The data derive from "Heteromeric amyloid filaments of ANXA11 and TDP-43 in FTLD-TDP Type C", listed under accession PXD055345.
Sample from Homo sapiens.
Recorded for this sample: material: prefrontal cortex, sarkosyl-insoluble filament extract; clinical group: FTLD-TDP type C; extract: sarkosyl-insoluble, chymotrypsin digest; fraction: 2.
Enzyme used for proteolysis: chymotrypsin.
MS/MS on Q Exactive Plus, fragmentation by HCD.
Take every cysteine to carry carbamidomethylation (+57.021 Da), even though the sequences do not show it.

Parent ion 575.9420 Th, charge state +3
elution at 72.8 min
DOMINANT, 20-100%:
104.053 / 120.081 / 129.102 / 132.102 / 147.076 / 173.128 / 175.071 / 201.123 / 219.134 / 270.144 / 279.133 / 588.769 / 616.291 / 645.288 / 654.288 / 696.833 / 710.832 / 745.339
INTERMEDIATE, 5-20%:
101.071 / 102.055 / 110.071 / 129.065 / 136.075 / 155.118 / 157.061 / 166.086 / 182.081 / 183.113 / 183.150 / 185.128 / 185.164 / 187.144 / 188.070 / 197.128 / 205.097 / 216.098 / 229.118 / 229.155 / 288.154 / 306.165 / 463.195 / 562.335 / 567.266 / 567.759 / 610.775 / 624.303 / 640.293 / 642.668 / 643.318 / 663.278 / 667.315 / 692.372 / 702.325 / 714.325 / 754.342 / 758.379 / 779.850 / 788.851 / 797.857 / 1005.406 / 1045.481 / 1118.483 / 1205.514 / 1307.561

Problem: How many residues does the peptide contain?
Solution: Number of residues: 15.

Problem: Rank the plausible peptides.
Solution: SSKCAEIDREMISSL
Reliability: high, 99%

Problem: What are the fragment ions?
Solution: 102.055 = immonium E, 104.053 = immonium M, 132.102 = y1, 147.076 = a2, 157.061 = b2-H2O, 175.071 = b2, 201.123 = y2-H2O, 219.134 = y2, 229.118 = int(ID), 288.154 = y3-H2O, 306.165 = y3, 463.195 = b4, 588.769 = b10 2+, 645.288 = b11-H2O 2+, 654.288 = b11 2+, 663.278 = b6, 702.325 = b12-NH3 2+, 710.832 = b12 2+, 745.339 = b13-H2O 2+, 754.342 = b13 2+, 788.851 = b14-H2O 2+, 797.857 = b14 2+, 1307.561 = b11

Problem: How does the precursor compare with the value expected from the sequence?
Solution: The computed m/z is 575.9431; the error is therefore -1.8 ppm.

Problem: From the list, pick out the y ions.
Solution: y1, y2 and y3.

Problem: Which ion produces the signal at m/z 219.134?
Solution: It is y2 at m/z 219.134: the last 2 residues (SL), charge 1+.